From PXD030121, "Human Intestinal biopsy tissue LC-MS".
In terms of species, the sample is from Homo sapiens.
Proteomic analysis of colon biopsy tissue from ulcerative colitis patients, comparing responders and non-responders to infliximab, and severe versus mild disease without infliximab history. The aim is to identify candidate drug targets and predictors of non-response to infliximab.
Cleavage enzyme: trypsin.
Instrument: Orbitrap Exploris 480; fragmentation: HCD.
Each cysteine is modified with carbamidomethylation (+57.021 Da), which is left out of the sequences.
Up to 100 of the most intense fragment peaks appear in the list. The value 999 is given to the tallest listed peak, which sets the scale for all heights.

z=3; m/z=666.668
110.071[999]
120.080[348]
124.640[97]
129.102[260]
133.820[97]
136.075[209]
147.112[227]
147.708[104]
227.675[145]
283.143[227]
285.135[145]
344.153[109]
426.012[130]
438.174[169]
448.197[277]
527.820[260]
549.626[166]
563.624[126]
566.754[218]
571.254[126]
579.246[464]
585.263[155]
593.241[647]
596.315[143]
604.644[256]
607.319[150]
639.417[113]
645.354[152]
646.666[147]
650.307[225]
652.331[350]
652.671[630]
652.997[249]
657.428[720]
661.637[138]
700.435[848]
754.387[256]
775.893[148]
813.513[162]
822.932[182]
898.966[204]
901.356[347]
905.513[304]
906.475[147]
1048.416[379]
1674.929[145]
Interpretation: YFHHNSDFHIPK(carb)ATLK - very weak
Neutral mass: 1996.982 Da
Assigned peaks: 147.112 (y1), 700.435 (y6), 813.513 (y7), 775.893 (y13 2+), 448.197 (b3), 585.263 (b4), 901.356 (b7), 1048.416 (b8), 593.241 (b9 2+), 129.102 (y1-H2O), 283.143 (a2), 285.135 (FH internal), 110.071 (H immonium), 120.080 (F immonium), 136.075 (Y immonium)